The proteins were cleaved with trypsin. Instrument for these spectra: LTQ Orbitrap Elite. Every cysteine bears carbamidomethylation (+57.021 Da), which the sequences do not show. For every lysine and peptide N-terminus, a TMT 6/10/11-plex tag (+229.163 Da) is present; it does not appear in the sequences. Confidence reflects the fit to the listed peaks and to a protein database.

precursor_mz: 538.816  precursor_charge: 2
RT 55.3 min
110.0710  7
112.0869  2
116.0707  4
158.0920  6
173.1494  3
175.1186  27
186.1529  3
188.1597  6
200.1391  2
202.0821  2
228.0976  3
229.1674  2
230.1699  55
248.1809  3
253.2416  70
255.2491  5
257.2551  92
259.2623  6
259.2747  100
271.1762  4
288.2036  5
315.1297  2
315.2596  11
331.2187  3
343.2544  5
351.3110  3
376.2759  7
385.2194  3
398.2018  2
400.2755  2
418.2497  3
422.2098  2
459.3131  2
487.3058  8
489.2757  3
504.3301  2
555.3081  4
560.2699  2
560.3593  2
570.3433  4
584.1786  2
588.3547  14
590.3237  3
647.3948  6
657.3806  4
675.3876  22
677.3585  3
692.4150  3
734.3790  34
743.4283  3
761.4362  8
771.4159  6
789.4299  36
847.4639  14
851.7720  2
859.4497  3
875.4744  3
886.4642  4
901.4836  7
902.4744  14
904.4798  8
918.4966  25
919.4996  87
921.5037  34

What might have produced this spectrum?
IGSTSNIR [99%]

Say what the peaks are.
imm(R-NH3)	112.0869
y1-NH3	158.0920
y1	175.1186
whole tag	230.1699
y2-NH3	271.1762
y2	288.2036
a1	315.2596
b1	343.2544
y3-NH3	385.2194
b2	400.2755
a3	459.3131
b3	487.3058
y4	489.2757
a4	560.3593
b4-H2O	570.3433
b4	588.3547
y5	590.3237
a5	647.3948
b5-H2O	657.3806
b5	675.3876
y6	677.3585
y7	734.3790
a6	761.4362
b6-H2O	771.4159
b6	789.4299

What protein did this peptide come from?
protein-glutamine gamma-glutamyltransferase (MGAL_10B019005, A0A8B6HHP6), residues 15 to 22.